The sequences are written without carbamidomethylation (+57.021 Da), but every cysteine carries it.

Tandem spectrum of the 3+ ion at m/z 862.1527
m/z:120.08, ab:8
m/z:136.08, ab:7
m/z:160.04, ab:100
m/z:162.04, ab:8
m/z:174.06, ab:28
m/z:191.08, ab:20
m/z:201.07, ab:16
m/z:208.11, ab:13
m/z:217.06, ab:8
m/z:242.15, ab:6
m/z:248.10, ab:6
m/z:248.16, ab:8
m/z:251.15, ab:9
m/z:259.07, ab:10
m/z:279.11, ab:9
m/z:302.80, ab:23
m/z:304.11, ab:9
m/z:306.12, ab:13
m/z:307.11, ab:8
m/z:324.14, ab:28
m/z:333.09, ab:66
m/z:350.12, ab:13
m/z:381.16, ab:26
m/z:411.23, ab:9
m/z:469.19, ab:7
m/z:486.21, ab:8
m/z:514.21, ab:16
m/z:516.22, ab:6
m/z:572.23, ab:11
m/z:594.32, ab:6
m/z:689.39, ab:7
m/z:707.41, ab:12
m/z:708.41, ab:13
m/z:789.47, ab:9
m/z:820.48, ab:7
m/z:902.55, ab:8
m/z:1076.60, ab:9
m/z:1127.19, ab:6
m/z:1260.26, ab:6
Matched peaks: 120.08 imm F | 248.16 y2 | 251.15 b2 | 594.32 b5 | 689.39 y12^2 | 707.41 b6 | 789.47 y7 | 820.48 b7 | 902.55 y8 | 1076.60 b9
Sequence: LHTIELLQQMVTQFIDLSLITK
ID confidence: probable, 90%
Next best: none close
Modified residues: none | Calculated mass: 2583.4346 Da | Precursor error: +0.6 ppm | Bonds covered: 9 of 21 | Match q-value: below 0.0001 | Stretches of unproven order: L1-H2, T3-E5, V11-F14, D16-I20, T21-K22

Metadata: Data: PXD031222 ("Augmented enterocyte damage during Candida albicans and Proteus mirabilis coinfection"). Species in the dataset: Candida albicans and Proteus mirabilis HI4320. Sample details: strain: HI4320; medium: KBM cell culture medium; treatment: none (unconditioned medium); time: 5 h. Digestion: trypsin. Instrument of acquisition: Q Exactive HF.